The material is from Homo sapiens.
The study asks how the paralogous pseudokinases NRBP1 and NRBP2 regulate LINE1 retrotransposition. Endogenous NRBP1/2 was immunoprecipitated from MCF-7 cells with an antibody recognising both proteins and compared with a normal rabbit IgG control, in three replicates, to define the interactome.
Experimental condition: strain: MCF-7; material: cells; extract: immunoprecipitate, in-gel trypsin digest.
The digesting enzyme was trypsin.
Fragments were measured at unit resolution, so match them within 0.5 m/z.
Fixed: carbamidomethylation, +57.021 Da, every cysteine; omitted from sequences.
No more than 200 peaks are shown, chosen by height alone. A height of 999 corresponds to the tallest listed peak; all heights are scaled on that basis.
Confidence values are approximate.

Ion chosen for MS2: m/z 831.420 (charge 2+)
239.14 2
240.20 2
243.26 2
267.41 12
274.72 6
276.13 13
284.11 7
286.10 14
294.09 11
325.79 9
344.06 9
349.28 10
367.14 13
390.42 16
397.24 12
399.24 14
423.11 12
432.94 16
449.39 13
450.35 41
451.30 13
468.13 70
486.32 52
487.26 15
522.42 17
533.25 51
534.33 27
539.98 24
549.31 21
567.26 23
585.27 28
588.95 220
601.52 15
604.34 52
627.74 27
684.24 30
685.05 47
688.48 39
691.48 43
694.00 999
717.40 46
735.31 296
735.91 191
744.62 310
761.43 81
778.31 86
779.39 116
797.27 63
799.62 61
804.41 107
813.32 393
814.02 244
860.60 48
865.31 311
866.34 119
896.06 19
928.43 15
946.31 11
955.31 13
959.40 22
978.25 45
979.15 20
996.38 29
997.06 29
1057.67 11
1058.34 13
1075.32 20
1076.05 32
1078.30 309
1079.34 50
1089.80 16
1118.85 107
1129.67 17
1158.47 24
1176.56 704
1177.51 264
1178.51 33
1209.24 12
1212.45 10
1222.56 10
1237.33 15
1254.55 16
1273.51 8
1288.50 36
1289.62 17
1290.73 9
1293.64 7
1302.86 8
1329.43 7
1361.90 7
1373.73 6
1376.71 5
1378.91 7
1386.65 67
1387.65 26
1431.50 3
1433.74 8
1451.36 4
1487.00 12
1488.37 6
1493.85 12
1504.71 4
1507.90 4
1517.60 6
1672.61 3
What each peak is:
  533.25 y4
  604.34 y5
  691.48 y6
  778.31 y7
  865.31 y8
  1176.56 y11
  588.95 y11^2+
  694.00 y13^2+
  744.62 y14^2+
  486.32 b5
  684.24 b7
  797.27 b8
  761.43 y7-NH3
  1158.47 y11-H2O
  735.31 y14-H2O^2+
  468.13 b5-H2O
  779.39 b8-H2O
  487.26 b5 13C
  866.34 y8 13C
  1177.51 y11 13C
Ranking:
1) SSTPLPTISSSAE[+14.0157]NTR: fairly confident, 90%
Explained intensity: 59% | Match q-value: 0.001 | Protein match: Lamina-associated polypeptide 2, isoform alpha (TMPO, P42166) | Organism: Homo sapiens | Precursor neutral mass: 1660.825 Da | Stretches of unproven order: P4-L5, P6-T7, E13-R16